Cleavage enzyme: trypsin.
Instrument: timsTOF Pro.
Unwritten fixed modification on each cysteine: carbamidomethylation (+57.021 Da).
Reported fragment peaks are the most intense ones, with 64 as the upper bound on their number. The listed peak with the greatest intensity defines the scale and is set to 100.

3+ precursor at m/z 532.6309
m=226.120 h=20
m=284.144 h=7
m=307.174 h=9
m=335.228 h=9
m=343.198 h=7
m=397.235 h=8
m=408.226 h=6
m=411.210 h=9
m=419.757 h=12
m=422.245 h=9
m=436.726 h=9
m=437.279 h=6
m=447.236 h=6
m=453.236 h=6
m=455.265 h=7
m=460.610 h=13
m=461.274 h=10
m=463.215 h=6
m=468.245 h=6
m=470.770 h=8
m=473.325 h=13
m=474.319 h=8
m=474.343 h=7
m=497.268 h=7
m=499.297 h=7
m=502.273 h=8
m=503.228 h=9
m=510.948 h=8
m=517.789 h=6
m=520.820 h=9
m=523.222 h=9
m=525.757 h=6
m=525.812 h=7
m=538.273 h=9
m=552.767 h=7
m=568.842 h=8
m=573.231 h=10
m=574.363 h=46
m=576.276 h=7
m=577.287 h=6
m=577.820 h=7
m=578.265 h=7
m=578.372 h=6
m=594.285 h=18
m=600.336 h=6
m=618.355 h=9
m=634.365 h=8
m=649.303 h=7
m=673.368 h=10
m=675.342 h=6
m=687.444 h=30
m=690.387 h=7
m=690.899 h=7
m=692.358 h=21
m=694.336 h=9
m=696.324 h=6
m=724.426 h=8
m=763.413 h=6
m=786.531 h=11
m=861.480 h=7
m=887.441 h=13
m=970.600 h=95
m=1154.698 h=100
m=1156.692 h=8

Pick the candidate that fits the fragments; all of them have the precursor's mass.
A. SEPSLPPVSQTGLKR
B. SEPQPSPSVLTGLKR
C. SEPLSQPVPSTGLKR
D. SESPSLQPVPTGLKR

It is B, SEPQPSPSVLTGLKR. A count of matched b and y ions gives 2 for A, 7 for B, 2 for C and 2 for D.

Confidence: 99%
Interpreted peaks:
226.120 → internal PQ
335.228 → y6-H2O++
437.279 → y8++
468.245 → internal PSPSV
473.325 → y4+
568.842 → y11-H2O++
574.363 → y5+
594.285 → internal PQPSPS
687.444 → y6+
786.531 → y7+
970.600 → y9+
1154.698 → y11+